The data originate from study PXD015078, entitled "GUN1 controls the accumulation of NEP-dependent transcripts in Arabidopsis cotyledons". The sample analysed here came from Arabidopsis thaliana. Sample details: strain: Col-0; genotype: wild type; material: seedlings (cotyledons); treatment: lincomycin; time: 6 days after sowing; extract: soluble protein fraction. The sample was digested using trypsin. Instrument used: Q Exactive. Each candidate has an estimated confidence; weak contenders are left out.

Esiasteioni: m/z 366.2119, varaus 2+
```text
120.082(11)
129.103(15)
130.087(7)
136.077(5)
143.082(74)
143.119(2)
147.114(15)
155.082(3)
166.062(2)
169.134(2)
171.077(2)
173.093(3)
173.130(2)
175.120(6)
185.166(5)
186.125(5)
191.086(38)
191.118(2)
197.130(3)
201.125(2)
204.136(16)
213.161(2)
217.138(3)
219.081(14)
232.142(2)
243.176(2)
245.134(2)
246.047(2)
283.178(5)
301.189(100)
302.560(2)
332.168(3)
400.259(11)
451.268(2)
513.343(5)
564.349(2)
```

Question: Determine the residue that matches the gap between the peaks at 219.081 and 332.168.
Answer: Difference 113.087, in line with leucine or isoleucine (L/I) (residue mass 113.084).

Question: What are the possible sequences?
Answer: SMLVPGK
Confidence: firm, 99%

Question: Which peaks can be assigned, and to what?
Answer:
129.103 → y1-H2O
130.087 → y1-NH3
147.114 → y1
155.082 → int PG
169.134 → int VP-CO
185.166 → int LV-CO
186.125 → y2-H2O
191.086 → a2
197.130 → int VP
204.136 → y2
213.161 → int LV
217.138 → int ML-CO
219.081 → b2
245.134 → int ML
283.178 → y3-H2O
301.189 → y3
332.168 → b3
400.259 → y4
513.343 → y5